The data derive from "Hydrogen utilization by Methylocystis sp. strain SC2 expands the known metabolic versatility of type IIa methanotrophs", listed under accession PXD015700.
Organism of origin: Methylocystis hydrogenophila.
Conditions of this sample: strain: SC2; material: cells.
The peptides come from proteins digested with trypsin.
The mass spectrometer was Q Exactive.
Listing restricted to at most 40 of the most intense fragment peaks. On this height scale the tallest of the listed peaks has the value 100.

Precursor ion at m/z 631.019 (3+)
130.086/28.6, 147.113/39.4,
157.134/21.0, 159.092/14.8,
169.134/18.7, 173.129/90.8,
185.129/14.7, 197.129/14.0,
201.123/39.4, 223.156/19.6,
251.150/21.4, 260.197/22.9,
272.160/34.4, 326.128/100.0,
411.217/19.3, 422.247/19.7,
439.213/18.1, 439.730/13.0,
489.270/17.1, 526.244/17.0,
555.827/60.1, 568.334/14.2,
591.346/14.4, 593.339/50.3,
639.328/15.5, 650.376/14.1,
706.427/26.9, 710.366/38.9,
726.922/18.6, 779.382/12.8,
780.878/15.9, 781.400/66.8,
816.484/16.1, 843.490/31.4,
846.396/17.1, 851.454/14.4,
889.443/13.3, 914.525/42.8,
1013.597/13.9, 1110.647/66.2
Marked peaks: 147.113 y(1)+ +K, 260.197 y(2)+ +L, 593.339 y(4)+ +WF, 706.427 y(5)+ +I, 843.490 y(6)+ +H, 422.247 y(6)++, 914.525 y(7)+ +A, 1013.597 y(8)+ +V, 1110.647 y(9)+ +P, 555.827 y(9)++, 591.346 y(10)++ +A, 726.922 y(13)++ +SLA, 568.334 y(15)+++ +HI, 326.128 b(3)+ +MGH, 439.213 b(4)+ +I, 526.244 b(5)+ +S, 639.328 b(6)+ +L, 710.366 b(7)+ +A, 781.400 b(8)+ +A, 439.730 b(9)++ +P, 489.270 b(10)++ +V, 130.086 y(1)-NH3+, 411.217 a(4)+, 157.134 internal-LA-CO, 169.134 internal-PV-CO, 173.129 internal-IS-CO, 185.129 internal-LA, 197.129 internal-PV, 201.123 internal-IS, 223.156 internal-HI-CO, 251.150 internal-HI, 272.160 internal-SLA, 159.092 immonium W
Candidate: MGHISLAAPVAHIWFLK, probability 0.99
Calculated monoisotopic mass: 1890.0338 Da
Matched intensity: 91%
Backbone bonds with an ion: 14 of 16
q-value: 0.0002
Measured neutral mass: 1890.035 Da
Residues the ladder does not order: M1-G2, W14-F15